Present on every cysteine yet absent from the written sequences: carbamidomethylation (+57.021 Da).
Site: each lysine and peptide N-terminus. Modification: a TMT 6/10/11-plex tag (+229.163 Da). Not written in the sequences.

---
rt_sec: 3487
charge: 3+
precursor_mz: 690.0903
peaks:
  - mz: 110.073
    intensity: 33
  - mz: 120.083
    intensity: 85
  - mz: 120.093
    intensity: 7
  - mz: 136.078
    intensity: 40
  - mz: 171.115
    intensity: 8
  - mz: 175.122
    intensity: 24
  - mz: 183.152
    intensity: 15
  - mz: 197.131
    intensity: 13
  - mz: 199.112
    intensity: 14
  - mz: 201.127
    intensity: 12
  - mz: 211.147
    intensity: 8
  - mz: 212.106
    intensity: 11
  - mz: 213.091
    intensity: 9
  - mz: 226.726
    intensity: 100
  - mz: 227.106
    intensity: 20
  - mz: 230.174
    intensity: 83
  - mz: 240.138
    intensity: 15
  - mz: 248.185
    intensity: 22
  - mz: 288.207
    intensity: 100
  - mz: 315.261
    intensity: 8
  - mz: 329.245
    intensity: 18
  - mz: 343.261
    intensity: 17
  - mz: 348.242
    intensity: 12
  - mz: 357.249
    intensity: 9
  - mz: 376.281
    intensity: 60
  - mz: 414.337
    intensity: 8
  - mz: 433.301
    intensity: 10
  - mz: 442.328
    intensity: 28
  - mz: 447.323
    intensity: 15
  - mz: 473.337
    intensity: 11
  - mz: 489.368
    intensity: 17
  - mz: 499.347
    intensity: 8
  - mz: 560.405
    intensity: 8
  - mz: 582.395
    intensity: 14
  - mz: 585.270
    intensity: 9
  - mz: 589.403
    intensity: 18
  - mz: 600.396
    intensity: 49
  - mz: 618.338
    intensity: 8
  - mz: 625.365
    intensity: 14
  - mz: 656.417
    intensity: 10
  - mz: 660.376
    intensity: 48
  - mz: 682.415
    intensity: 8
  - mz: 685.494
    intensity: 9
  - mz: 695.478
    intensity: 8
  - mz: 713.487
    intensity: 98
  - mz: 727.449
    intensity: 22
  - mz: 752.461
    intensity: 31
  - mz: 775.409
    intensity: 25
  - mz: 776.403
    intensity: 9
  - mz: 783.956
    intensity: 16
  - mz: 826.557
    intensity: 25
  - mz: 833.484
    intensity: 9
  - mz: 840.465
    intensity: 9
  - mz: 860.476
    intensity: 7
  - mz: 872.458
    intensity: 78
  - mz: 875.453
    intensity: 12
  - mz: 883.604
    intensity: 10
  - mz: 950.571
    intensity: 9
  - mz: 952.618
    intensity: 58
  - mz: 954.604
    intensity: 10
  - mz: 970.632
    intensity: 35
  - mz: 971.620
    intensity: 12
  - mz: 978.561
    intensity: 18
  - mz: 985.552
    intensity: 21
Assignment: VIGTLLGSILPDGTVDIR (0.99)
PTMs: only the fixed ones
Molecular formula: C90[13C]4H163N22[15N]O28
Error: +16.8 ppm
Share of listed intensity explained: 53%
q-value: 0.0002
Assigned peaks: 171.12 (int(IG)), 175.12 (y1), 183.15 (int(LP-CO)), 201.13 (int(SI)), 211.15 (int(LP)), 213.09 (int(PD)), 230.17 (cleaved tag), 288.21 (y2), 329.25 (b1), 414.34 (a2), 442.33 (b2), 499.35 (b3), 582.40 (b4-H2O), 600.40 (b4), 660.38 (y6), 685.49 (a5), 695.48 (b5-H2O), 713.49 (b5), 775.41 (y7), 776.40 (y7 iso1), 826.56 (b6), 872.46 (y8), 883.60 (b7), 952.62 (b8-H2O), 970.63 (b8), 971.62 (b8 iso1), 985.55 (y9)

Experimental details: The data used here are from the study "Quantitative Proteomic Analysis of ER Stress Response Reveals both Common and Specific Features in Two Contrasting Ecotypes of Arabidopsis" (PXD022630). This sample is of Arabidopsis thaliana origin. Experimental condition: material: whole seedlings. Proteins were proteolysed with trypsin. Note that the data were acquired on Q Exactive with HCD fragmentation.